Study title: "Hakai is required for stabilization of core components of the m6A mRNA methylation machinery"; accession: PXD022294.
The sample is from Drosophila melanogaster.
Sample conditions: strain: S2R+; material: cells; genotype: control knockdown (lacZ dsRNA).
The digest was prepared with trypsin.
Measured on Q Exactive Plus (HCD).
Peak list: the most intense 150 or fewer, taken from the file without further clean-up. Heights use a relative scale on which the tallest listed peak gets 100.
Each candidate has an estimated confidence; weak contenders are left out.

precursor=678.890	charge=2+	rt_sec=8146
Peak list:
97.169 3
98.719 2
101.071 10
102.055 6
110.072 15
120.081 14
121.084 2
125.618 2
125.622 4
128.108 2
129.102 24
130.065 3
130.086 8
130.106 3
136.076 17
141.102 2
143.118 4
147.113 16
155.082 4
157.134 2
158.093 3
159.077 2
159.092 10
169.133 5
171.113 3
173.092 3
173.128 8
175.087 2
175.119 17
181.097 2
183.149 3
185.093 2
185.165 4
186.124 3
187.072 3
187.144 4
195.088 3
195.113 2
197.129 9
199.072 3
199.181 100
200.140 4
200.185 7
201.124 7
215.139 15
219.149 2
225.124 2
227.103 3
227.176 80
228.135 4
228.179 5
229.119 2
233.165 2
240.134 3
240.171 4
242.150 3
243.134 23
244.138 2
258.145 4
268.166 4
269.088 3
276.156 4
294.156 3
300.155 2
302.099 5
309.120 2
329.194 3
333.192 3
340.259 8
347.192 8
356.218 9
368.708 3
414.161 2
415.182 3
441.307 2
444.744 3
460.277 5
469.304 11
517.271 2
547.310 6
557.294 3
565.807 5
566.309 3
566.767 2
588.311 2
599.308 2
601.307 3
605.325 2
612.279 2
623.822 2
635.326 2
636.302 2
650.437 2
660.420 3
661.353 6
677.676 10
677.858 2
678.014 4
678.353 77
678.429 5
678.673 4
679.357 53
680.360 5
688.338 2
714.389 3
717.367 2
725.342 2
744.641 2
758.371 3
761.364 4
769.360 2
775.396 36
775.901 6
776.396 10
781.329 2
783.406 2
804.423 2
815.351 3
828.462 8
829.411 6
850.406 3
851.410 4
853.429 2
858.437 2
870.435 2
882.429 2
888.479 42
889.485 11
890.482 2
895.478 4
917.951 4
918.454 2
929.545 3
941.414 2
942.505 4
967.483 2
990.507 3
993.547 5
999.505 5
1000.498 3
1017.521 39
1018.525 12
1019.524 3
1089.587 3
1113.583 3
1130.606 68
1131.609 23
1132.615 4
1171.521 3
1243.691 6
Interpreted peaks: 147.11 -> y1 +K; 276.16 -> y2 +E; 347.19 -> y3 +A; 460.28 -> y4 +L; 547.31 -> y5 +S; 661.35 -> y6 +N; 775.40 -> y7 +N; 888.48 -> y8 +I; 444.74 -> y8^2; 1017.52 -> y9 +E; 1130.61 -> y10 +I; 565.81 -> y10^2; 1243.69 -> y11 +I; 227.18 -> b2 +II; 340.26 -> b3 +I; 469.30 -> b4 +E; 129.10 -> y1-H2O; 130.09 -> y1-NH3; 258.15 -> y2-H2O; 758.37 -> y7-NH3; 999.51 -> y9-H2O; 1113.58 -> y10-NH3; 557.29 -> y10-NH3^2; 199.18 -> a2; 441.31 -> a4; 173.13 -> internal-SL-CO; 200.14 -> internal-IN-CO; 201.12 -> internal-SL; 215.14 -> internal-IE-CO; 225.12 -> internal-IE-H2O; 228.14 -> internal-IN; 243.13 -> internal-IE; 356.22 -> internal-IIE; 102.06 -> immonium E; 130.11 -> y1-H2O 13C; 200.19 -> a2 13C; 228.18 -> b2 13C; 244.14 -> internal-IE 13C; 566.31 -> y10^2 13C; 776.40 -> y7 13C; 889.49 -> y8 13C; 890.48 -> y8 13C2; 1018.53 -> y9 13C; 1019.52 -> y9 13C2; 1131.61 -> y10 13C; 1132.62 -> y10 13C2
Rank 1: IIIEINNSLAEK (confident, 99%)
PTMs: none | Theoretical neutral mass: 1355.7660 Da | Matched intensity: 56% | Observed mass: 1355.765 Da